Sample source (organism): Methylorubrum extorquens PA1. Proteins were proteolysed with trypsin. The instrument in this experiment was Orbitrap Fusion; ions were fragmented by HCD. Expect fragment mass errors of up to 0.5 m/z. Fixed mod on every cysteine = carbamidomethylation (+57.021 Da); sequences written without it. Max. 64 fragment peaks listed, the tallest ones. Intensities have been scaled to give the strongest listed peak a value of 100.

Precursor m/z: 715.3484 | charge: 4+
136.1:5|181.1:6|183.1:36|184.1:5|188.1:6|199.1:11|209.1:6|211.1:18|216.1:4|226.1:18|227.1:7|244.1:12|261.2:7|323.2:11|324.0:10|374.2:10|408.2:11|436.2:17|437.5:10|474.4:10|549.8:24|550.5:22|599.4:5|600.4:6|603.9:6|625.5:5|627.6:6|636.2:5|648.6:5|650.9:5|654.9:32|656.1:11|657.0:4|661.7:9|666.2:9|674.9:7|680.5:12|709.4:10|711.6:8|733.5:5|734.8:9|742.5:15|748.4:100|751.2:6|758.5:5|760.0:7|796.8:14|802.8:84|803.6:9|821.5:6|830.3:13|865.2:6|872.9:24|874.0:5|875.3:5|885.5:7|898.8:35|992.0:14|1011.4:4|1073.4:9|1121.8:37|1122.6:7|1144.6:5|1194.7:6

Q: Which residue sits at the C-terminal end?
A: Tryptophan (W).

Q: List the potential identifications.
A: ENPIYPYWHQIGFDERNPKPTAW (99%)

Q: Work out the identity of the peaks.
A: imm. Y (136.1) | a2 (216.1) | b2-H2O (226.1) | b2 (244.1) | b3-H2O (323.2) | b4-H2O (436.2) | y4 (474.4) | y9²⁺ (549.8) | y16³⁺ (661.7) | y12²⁺ (709.4) | y18³⁺ (748.4) | y19³⁺ (802.8) | y14²⁺ (830.3) | y21³⁺ or b14-NH3²⁺ (872.9) | y15²⁺ (898.8) | y16²⁺ (992.0) | y17²⁺ (1073.4) | y18²⁺ (1121.8)

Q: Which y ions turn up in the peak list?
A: y4, y9, y12, y14, y15, y16, y17, y18 and y19.

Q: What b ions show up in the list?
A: b2.